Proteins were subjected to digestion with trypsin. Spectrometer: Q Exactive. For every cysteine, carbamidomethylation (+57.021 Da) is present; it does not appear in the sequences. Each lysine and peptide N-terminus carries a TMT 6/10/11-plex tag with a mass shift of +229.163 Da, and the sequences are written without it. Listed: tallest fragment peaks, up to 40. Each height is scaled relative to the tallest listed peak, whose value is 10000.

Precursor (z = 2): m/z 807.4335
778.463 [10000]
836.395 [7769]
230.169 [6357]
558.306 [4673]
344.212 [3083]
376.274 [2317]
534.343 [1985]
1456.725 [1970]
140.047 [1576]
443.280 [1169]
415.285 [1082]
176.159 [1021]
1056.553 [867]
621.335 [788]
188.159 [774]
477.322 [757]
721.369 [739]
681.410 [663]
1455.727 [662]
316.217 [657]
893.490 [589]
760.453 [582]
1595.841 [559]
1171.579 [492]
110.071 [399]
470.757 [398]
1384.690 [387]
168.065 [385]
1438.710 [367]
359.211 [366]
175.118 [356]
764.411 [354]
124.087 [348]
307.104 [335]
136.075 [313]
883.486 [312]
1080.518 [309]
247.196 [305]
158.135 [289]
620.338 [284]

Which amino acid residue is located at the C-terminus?
K, lysine.

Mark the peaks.
778.463 (y5+), 836.395 (b5+), 230.169 (whole tag), 558.306 (b3+), 344.212 (b1+), 376.274 (y1+), 534.343 (y3+), 443.280 (b2+), 415.285 (a2+), 1056.553 (y7+), 477.322 (y2+), 721.369 (b4+), 681.410 (y4+), 316.217 (a1+), 893.490 (y6+), 760.453 (y5-H2O+), 1171.579 (y8+), 136.075 (immonium Y), 1080.518 (b7+)

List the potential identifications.
NVDYDPFGTK
How sure: high

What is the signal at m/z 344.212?
The peak at m/z 344.212 comes from b1+, that is, the first residue (N), charge 1+.